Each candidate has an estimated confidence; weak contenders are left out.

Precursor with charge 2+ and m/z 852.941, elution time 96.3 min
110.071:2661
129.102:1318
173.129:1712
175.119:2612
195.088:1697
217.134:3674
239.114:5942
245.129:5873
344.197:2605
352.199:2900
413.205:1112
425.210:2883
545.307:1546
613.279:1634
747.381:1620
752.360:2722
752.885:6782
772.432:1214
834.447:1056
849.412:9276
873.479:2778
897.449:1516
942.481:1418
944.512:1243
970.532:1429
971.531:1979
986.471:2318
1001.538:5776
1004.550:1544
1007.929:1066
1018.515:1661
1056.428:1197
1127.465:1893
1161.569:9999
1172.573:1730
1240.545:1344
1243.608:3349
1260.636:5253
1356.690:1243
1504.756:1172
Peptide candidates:
- TVPFVC[Carbamidomethyl]GATNLGEALR: 99%
Elemental formula: C74H121N21O23S
Calculated mass: 1703.8665 Da
Intensity explained: 42%
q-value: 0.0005
Protein match: Pyridoxal 5'-phosphate synthase subunit PdxS (pdxS, P9WII9)
Residues: 127-142
Organism: Mycobacterium tuberculosis
Neutral mass: 1703.867 Da
Termini: one end was not made by the enzyme
Order taken from the database: T1-V2, P3-F4, N10-L11, G12-L15
Explained peaks: {"y11": 1161.569, "y14 2+": 752.885, "y10": 1001.538, "y12": 1260.636, "y12-NH3": 1243.608, "y8": 873.479, "y1": 175.119, "internal VPF": 344.197, "a2": 173.129, "y5": 545.307, "y9": 944.512, "y7": 772.432, "y14": 1504.756}

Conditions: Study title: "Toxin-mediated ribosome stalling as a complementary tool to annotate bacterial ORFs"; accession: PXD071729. Organism of origin: Mycobacterium tuberculosis H37Rv. Peptides were generated by digestion with trypsin. Spectra were acquired on Orbitrap Eclipse.